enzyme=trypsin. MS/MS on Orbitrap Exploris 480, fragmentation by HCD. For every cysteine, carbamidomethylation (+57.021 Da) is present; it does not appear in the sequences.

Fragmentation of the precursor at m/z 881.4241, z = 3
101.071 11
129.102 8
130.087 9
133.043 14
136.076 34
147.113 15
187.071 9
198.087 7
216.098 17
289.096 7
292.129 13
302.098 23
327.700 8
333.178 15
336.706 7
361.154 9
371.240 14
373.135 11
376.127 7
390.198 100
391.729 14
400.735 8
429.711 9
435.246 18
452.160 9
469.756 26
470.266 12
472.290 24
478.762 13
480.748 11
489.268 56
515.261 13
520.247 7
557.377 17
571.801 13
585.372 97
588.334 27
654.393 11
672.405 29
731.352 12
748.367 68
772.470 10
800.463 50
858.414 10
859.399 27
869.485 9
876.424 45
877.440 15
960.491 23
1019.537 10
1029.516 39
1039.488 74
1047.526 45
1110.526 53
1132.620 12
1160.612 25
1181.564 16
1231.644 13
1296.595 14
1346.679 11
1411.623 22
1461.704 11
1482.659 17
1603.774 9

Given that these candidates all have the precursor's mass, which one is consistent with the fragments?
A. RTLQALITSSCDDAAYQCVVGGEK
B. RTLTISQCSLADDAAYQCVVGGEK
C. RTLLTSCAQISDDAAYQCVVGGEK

Choice B, RTLTISQCSLADDAAYQCVVGGEK. Series b and y, matched ions: 19 for A, 30 for B and 22 for C.

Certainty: 0.99
Fragment assignments: 101.07 immonium Q; 129.10 y1-H2O; 130.09 y1-NH3; 133.04 immonium C(cam); 136.08 immonium Y; 147.11 y1; 187.07 internal AD; 198.09 internal SQ-H2O; 216.10 internal SQ; 289.10 internal QC; 292.13 internal YQ; 302.10 internal ADD; 327.70 b6-H2O++; 333.18 y3; 336.71 b6++; 361.15 internal CSL; 371.24 b3; 373.14 internal ADDA; 376.13 internal SQC; 390.20 y4; 391.73 b7-H2O++; 400.74 b7++; 429.71 y8-H2O++; 452.16 internal YQC; 472.29 b4; 480.75 b8++; 489.27 y5; 515.26 b9-H2O++; 520.25 y9++; 557.38 a5; 571.80 b10-H2O++; 585.37 b5; 588.33 y6; 654.39 b6-H2O; 672.41 b6; 731.35 b13++; 748.37 y7; 772.47 a7; 800.46 b7; 858.41 y8-H2O; 859.40 y8-NH3; 876.42 y8; 960.49 b8; 1019.54 a9; 1029.52 b9-H2O; 1039.49 y9; 1047.53 b9; 1110.53 y10; 1132.62 a10; 1160.61 b10; 1181.56 y11; 1231.64 b11; 1296.60 y12; 1346.68 b12; 1411.62 y13; 1461.70 b13; 1482.66 y14; 1603.77 b15